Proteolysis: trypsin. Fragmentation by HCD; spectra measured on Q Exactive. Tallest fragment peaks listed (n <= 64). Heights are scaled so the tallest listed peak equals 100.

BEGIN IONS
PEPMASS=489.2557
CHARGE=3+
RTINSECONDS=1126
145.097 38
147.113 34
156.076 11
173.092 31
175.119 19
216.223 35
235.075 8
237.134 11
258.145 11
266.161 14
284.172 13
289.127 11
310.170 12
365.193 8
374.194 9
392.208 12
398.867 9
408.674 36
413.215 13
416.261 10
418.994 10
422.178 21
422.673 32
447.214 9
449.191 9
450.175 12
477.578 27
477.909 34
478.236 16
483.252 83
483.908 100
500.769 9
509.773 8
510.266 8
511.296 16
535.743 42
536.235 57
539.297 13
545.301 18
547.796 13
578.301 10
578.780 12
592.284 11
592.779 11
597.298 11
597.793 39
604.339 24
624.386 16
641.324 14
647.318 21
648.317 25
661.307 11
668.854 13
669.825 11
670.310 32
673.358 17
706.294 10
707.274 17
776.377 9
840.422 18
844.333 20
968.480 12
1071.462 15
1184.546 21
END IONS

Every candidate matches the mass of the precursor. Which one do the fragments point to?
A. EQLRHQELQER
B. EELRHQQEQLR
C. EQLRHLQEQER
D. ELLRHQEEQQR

It is B, EELRHQQEQLR.

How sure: high, 99%
Explained peaks: y1 at 175.119, y6-H2O++ at 392.208, y3 at 416.261, p-H2O+++ at 483.252, b4-H2O at 510.266, y4 at 545.301, y8++ at 547.796, y9++ at 604.339, b5-H2O at 647.318, b5-NH3 at 648.317, y10++ at 668.854, y5 at 673.358, b6-NH3 at 776.377